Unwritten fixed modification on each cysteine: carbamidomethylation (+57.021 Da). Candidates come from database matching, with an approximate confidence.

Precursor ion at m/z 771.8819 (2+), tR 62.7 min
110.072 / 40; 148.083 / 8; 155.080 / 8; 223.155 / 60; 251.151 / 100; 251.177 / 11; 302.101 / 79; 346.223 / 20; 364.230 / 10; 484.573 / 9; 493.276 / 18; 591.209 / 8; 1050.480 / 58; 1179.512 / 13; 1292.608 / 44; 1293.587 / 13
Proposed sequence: HLLEPDTVEW(+3.99)SGR
Confidence: 35%
Other contenders: none
Peak identities: 1050.480 y9 | 1179.512 y10 | 1292.608 y11 | 251.151 b2 | 364.230 b3 | 493.276 b4 | 346.223 b3-18 | 1293.587 b11-18 | 223.155 a2 | 110.072 imm(H)

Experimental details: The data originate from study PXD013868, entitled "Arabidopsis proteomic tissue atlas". Species of origin: Arabidopsis thaliana. Sample conditions: strain: Columbia-0; genotype: wild type. The enzyme used for digestion was trypsin. Mass spectrometer: Q Exactive HF. Fragmentation method: HCD.